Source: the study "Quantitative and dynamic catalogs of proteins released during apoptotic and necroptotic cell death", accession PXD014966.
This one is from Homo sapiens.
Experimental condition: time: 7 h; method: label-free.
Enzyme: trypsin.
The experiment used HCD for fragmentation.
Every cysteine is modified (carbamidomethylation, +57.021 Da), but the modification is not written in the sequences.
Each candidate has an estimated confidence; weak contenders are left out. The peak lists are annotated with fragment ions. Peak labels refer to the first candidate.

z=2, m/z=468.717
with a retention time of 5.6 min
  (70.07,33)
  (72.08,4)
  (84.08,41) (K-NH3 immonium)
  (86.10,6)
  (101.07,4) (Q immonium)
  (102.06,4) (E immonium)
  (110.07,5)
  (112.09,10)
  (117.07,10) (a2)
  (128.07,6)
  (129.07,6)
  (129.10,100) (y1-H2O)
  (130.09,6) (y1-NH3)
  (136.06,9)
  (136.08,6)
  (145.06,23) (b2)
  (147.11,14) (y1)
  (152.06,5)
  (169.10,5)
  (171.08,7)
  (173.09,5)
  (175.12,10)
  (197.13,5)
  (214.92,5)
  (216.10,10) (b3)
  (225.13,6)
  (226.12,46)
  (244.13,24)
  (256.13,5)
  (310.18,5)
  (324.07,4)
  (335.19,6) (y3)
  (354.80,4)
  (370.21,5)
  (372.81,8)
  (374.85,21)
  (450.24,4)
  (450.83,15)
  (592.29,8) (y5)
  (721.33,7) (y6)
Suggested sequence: SGAEEQTSK [0.99]
Mods: none
Formula: C36H61N11O18
Share of listed intensity explained: 46%
Bonds covered: 5 of 8
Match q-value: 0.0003
Species: Homo sapiens
Precursor neutral mass: 935.419 Da
Order not shown by the fragments: S1-G2, E5-Q6, T7-S8